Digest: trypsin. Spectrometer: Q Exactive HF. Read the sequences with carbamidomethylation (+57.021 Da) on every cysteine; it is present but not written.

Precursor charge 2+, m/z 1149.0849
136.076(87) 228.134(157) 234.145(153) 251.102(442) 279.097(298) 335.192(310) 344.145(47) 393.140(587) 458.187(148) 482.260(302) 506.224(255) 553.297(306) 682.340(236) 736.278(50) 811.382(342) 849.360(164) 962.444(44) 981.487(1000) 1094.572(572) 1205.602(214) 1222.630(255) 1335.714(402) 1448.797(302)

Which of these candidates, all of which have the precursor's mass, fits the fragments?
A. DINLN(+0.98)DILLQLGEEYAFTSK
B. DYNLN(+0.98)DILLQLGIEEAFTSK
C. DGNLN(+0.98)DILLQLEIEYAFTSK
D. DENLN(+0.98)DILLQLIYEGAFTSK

Result: B, DYNLN(+0.98)DILLQLGIEEAFTSK. For the b and y ions, the match counts are 4 for A, 17 for B, 4 for C and 4 for D.

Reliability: strong
Marked peaks:
136.076	imm. Y
228.134	internal NL
234.145	y2+
251.102	a2+
279.097	b2+
335.192	y3+
344.145	internal LN(+0.98)D
393.140	b3+
458.187	internal NLN(+0.98)D
482.260	y4+
506.224	b4+
553.297	y5+
682.340	y6+
736.278	b6+
811.382	y7+
849.360	b7+
962.444	b8+
981.487	y9+
1094.572	y10+
1205.602	y11-NH3+
1222.630	y11+
1335.714	y12+
1448.797	y13+